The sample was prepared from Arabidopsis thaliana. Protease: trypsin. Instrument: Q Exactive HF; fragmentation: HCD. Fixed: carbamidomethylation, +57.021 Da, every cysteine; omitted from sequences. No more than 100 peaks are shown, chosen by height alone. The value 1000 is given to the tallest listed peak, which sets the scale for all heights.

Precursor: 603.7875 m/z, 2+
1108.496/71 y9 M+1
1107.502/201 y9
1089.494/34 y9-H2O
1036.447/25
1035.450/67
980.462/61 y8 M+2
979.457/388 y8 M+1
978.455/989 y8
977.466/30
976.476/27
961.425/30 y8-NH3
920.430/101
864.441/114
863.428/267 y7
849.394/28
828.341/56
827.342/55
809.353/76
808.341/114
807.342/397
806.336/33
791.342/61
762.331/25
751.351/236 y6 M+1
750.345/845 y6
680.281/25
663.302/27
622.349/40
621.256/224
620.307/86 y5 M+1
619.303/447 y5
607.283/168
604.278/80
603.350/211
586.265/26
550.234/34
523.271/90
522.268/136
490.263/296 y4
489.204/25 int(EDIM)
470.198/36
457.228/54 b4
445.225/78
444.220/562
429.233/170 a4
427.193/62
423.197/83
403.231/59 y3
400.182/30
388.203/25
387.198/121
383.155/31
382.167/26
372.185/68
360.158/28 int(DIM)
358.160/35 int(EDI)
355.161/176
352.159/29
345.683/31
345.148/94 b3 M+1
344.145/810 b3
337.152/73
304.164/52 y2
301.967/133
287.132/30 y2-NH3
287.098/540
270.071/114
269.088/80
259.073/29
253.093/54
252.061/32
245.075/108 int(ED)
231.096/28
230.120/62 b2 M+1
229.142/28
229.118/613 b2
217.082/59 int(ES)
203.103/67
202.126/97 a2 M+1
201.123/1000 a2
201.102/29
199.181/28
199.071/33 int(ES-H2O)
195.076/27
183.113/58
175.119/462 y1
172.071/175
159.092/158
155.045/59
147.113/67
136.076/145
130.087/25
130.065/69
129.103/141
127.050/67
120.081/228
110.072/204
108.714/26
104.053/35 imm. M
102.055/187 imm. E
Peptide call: VEDIMESVER [confident]
PTMs: none
Formula: C49H83N13O20S
Precursor mass error: +0.5 ppm
Explained intensity: 56%
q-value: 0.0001
Neutral mass: 1205.560 Da
Order not fixed by the main ion series: none